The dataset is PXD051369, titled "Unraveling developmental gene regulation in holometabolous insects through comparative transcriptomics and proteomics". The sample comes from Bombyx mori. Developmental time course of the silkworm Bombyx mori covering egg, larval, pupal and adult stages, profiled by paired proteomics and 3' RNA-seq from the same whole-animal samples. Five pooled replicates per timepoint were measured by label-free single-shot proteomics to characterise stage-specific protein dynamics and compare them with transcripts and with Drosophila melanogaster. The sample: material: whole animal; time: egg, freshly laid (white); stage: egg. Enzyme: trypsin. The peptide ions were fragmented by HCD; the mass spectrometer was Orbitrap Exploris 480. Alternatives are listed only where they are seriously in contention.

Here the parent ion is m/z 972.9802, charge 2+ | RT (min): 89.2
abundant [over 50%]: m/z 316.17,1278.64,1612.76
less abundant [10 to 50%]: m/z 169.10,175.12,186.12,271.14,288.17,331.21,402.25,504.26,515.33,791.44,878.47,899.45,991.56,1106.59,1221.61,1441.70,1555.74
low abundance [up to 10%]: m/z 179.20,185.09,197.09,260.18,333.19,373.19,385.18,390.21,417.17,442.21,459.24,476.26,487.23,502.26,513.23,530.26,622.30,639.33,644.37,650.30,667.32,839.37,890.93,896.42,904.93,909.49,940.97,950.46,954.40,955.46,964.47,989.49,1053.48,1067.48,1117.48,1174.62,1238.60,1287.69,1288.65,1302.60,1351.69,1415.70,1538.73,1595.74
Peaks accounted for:
mz,ion
175.12,y1
331.21,y3
402.25,y4
515.33,y5
644.37,y6
791.44,y7
878.47,y8
991.56,y9
1106.59,y10
1221.61,y11
1278.64,y12
1441.70,y13
1555.74,y14
1612.76,y15
899.45,y16++
333.19,b2
390.21,b3
504.26,b4
667.32,b5
839.37,b7
954.40,b8
1067.48,b9
1538.73,y14-NH3
1595.74,y15-NH3
890.93,y16-NH3++
316.17,b2-NH3
373.19,b3-NH3
487.23,b4-NH3
650.30,b5-NH3
476.26,a4
639.33,a5
964.47,p-NH3++
Peptide: FK[Carbamidomethyl]GNYGDDISFELAGVR - 75%; or anything else - 25%
Precursor neutral mass: 1943.946 Da